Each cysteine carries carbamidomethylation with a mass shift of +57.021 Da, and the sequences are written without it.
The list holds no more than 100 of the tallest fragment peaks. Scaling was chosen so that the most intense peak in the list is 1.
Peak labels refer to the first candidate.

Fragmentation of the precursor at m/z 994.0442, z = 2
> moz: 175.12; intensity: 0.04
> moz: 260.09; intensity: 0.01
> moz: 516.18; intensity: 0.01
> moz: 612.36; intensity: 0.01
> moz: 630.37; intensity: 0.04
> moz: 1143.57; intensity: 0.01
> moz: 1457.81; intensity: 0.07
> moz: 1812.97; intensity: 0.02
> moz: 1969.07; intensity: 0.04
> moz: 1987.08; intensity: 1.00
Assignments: 175.12 y1 +R, 630.37 y5, 1457.81 y14, 1812.97 b18, 612.36 y5-H2O, 1143.57 y11-NH3, 1987.08 parent
Best match: LTISDLAIASGLSDALRDR
Certainty: 0.60

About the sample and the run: The material is from Nitrososphaera viennensis EN76. Cleavage enzyme: trypsin. The measurements were made on Q Exactive Plus. Processing: isotope clusters collapsed and converted to charge 1; other peaks left as measured.